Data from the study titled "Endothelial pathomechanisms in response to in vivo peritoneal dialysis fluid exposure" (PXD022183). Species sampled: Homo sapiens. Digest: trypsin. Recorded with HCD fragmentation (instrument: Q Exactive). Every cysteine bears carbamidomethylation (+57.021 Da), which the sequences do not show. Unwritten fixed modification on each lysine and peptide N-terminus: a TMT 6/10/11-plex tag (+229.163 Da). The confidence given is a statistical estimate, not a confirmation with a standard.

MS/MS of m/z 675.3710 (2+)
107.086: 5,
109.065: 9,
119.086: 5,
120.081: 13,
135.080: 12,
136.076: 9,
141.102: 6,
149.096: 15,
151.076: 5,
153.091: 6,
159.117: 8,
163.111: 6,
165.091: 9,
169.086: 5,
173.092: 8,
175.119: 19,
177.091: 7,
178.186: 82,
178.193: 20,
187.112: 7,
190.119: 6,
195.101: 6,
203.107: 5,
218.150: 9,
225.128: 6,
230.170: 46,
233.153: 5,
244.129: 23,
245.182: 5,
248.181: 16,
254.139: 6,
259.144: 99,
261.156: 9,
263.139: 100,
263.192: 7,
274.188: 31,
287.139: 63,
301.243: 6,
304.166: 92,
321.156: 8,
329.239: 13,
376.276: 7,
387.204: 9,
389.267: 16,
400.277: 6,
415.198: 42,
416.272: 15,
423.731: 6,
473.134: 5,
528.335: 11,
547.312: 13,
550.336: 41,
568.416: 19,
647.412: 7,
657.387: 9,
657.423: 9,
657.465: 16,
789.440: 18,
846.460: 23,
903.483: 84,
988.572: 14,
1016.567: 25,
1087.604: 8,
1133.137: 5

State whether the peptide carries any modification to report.
None.

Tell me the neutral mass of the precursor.
From (m/z − 1.00728) × 2 we get 1348.727 Da.

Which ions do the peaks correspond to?
263.139 (y2 +PF); 329.239 (b1 +V); 416.272 (b2 +S); 547.312 (b3 +M); 789.440 (b5 +EL); 846.460 (b6 +G); 903.483 (b7 +G); 1016.567 (b8 +L); 1087.604 (b9 +A); 301.243 (a1); 988.572 (a8); 120.081 (imm F); 230.170 (whole tag)

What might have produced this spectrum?
VSMELGGLAPF
Est. probability: 0.99

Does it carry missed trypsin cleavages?
None were missed.

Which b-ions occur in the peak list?
b1, b2, b3, b5, b6, b7, b8 and b9.

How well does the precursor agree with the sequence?
The theoretical value, m/z 675.3705, yields a relative error of +0.8 ppm.

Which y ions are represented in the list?
y2.